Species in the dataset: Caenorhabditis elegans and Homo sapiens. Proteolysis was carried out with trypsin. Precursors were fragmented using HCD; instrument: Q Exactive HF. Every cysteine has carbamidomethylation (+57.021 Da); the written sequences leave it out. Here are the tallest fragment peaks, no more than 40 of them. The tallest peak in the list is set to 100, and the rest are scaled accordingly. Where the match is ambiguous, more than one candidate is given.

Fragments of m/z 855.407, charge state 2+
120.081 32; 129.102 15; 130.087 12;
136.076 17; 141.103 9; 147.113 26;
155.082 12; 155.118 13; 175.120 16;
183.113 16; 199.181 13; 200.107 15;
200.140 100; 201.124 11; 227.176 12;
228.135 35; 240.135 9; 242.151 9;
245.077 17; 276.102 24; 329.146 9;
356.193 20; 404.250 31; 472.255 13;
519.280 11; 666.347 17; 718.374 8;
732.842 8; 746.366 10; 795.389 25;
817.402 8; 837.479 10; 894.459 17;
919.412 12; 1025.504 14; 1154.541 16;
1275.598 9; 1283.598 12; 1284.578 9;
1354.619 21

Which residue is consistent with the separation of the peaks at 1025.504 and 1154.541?
Observed difference: 129.037. Matching residue: glutamate (E). Residue mass: 129.043.

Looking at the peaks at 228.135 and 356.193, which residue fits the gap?
Observed 128.058, residue mass 128.059, matched to glutamine (Q).

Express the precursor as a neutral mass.
The expression (m/z − 1.00728) × 2 evaluates to 1708.799 Da.

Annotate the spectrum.
147.11 = y1, 404.25 = y4, 519.28 = y5, 666.35 = y6, 795.39 = y7, 894.46 = y8, 1025.50 = y9, 1154.54 = y10, 1354.62 = y12, 228.14 = b2, 356.19 = b3, 129.10 = y1-H2O, 130.09 = y1-NH3, 732.84 = y13-H2O++, 200.14 = a2, 242.15 = int IQ, 329.15 = int QAE, 120.08 = Imm-F

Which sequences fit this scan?
  NIQAEEMVEFDSGIK: high, 99%

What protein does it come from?
ATP synthase subunit alpha, mitochondrial (atp-1, Q9XXK1, Caenorhabditis elegans), residues 74 to 88.